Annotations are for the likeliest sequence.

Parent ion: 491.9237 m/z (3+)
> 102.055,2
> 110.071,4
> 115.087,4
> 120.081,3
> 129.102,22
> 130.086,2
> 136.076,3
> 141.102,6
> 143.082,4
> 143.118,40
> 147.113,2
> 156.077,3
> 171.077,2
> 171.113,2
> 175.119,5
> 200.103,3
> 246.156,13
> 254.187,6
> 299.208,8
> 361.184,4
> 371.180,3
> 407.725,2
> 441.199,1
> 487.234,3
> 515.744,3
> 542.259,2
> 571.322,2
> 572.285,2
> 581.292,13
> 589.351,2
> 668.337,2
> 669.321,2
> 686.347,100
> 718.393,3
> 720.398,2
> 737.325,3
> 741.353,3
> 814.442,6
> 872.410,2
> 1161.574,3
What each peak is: none
Proposed sequence: none found

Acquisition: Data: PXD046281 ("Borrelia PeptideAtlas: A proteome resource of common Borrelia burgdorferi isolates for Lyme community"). Biological source: Borreliella burgdorferi. Recorded for this sample: run type: fraction series; strain: B31-5A4; extract: total proteome, high pH reversed-phase fractionation; fraction: fraction 9.